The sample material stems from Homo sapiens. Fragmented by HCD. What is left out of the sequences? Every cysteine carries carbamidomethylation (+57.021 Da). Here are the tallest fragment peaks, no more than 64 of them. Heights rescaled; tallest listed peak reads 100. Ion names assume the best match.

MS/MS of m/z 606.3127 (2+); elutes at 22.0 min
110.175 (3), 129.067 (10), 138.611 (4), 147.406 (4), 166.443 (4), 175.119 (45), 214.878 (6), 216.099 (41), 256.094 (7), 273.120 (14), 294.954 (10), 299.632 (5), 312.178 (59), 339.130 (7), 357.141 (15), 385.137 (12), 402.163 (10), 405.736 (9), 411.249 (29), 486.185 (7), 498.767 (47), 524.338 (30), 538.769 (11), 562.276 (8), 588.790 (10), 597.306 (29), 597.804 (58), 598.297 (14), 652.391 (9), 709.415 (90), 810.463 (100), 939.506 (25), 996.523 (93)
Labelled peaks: 175.119 y1 +R, 312.178 y2 +H, 411.249 y3 +V, 524.338 y4 +L, 652.391 y5 +Q, 709.415 y6 +G, 810.463 y7 +T, 405.736 y7++, 939.506 y8 +E, 996.523 y9 +G, 498.767 y9++, 216.099 b2 +TN, 273.120 b3 +G, 402.163 b4 +E, 256.094 b3-NH3, 385.137 b4-NH3, 486.185 b5-NH3, 597.306 parent-H2O++, 597.804 parent-NH3++
Candidate: TNGETGQLVHR (99%)
Mods: none
Precursor mass error: +4.5 ppm
Taxon: Homo sapiens
Observed mass: 1210.611 Da
Residues whose order the peaks leave open: T1-N2